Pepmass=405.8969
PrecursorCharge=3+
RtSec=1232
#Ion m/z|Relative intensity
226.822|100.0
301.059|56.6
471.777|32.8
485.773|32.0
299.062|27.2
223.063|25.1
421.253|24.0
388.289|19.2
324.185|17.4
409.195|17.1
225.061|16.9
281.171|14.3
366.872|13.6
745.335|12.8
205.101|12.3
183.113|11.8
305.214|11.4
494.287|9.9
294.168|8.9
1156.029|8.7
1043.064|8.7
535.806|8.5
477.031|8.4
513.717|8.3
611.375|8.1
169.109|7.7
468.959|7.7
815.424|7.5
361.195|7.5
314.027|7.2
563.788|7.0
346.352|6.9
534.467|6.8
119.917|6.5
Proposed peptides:
1. RHDK(+304.21)EQV (prob. 85%)
Formula: C45[13C]7H87N15[15N]2O16; Theoretical neutral mass: 1214.6692 Da; Error: -0.3 ppm; Explained intensity: 18%; Backbone bonds with an ion: 4 of 6; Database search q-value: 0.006; Observed mass: 1214.669 Da; Order not fixed by the main ion series: R1-H2, Q6-V7
Peak annotations: b3 2+ = 205.101, b2 = 294.168, tag ion = 305.214, b3 = 409.195, b4 2+ = 421.253, b5 2+ = 485.773

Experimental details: Cleavage enzyme: trypsin. Acquisition was done on Orbitrap Fusion Lumos.